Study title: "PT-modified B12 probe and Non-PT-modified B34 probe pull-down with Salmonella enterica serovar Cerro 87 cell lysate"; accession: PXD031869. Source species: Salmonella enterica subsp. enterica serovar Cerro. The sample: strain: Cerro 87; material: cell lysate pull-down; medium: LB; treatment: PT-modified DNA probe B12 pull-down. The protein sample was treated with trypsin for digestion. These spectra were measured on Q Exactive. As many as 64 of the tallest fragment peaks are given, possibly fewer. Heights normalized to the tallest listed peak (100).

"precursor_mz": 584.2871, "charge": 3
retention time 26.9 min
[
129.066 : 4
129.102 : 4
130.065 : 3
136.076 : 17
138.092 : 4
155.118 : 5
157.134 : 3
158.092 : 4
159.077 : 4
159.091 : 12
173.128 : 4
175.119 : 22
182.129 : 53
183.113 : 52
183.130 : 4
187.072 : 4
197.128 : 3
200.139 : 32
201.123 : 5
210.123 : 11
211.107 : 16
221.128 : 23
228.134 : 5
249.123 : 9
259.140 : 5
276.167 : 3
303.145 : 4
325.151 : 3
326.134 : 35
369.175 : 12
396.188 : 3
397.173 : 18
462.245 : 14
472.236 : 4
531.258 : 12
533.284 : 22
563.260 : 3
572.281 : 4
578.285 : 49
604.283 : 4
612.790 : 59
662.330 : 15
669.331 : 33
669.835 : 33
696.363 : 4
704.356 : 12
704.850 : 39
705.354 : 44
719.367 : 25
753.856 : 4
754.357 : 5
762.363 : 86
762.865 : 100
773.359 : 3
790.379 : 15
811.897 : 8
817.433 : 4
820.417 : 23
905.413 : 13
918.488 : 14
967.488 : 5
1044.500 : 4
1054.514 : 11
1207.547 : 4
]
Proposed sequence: QVDALYRDQEAWTR
Reliability: confident, 99%
Chemical formula: C76H115N23O25 | Intensity explained: 72% | Backbone bonds with an ion: 13 of 13 | Neutral mass: 1749.839 Da
Ion assignments: y1 +R = 175.119, y2 +T = 276.167, y3 +W = 462.245, y4 +A = 533.284, y5 +E = 662.330, y6 +Q = 790.379, y7 +D = 905.413, y8 2+ +R = 531.258, y9 2+ +Y = 612.790, y10 2+ +L = 669.331, y11 2+ +A = 704.850, y12 2+ +D = 762.363, y13 2+ +V = 811.897, b2 +QV = 228.134, y1-NH3 = 158.092, y2-NH3 = 259.140, y6-NH3 = 773.359, y9-NH3 = 1207.547, y9-NH3 2+ = 604.283, y12-NH3 2+ = 753.856, b2-H2O = 210.123, b2-NH3 = 211.107, b3-H2O = 325.151, b3-NH3 = 326.134, b4-H2O = 396.188, b4-NH3 = 397.173, b8-H2O 2+ = 472.236, a2 = 200.139, parent-H2O 3+ = 578.285, internal-DA-CO = 159.077, internal-DA = 187.072, internal-YRDQ = 563.260, imm(Y) = 136.076, imm(W) = 159.091, y10 2+ iso1 = 669.835, y11 2+ iso1 = 705.354, y12-NH3 2+ iso1 = 754.357, y12 2+ iso1 = 762.865